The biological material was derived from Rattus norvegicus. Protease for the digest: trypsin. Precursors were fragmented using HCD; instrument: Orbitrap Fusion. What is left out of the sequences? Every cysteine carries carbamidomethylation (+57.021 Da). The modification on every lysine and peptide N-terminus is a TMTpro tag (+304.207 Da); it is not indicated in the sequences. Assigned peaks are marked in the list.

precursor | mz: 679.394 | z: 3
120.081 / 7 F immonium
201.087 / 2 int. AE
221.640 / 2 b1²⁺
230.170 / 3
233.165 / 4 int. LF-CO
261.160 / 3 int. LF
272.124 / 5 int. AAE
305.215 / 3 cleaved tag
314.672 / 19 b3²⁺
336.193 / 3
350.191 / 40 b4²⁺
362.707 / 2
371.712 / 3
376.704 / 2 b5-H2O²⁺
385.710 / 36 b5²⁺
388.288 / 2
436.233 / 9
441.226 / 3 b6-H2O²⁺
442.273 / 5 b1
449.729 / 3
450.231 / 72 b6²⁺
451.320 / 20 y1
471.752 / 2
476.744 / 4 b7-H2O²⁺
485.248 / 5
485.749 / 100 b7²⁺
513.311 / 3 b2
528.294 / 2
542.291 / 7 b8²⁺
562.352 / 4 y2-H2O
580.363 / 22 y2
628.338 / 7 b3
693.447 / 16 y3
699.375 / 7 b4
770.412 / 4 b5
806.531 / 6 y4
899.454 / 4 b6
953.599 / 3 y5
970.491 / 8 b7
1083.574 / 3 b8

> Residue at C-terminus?
Lysine (K).

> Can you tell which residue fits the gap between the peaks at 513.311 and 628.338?
With a residue mass of 115.027, aspartate (D) matches the gap of 115.027.

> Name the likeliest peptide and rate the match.
HADAAEALFLLEK
Estimated confidence: confident
Other candidates: none in contention

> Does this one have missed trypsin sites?
No site was missed.

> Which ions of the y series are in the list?
y1, y2, y3, y4 and y5.